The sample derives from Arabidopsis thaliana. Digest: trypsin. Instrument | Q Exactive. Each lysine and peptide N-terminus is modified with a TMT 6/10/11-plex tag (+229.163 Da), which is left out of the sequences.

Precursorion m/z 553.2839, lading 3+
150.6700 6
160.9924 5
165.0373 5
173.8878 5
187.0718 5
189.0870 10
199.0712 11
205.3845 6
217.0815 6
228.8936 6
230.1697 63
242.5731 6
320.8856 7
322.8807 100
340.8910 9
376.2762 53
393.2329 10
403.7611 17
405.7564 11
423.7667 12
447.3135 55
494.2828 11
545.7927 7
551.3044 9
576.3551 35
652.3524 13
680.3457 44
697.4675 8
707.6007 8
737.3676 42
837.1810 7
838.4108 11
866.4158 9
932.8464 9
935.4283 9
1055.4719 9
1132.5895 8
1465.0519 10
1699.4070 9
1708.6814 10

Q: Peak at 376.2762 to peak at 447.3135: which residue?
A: Taking the difference yields 71.0373, in agreement with alanine (A), residue mass 71.0371.

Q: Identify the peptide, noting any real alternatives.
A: YTGEGESEEAK - firm, 99%

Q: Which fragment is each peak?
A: int GE (187.0718), int ES-CO (189.0870), int ES-H2O (199.0712), int ES (217.0815), intact tag (230.1697), y1 (376.2762), b1 (393.2329), y2 (447.3135), b2 (494.2828), b3 (551.3044), y3 (576.3551), a4 (652.3524), b4 (680.3457), b5 (737.3676), a6 (838.4108), b6 (866.4158), b7-H2O (935.4283)

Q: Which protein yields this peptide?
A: Fructose-bisphosphate aldolase 1, chloroplastic (FBA1, Q9SJU4), residues 379 to 389 (shared; other genes: 2).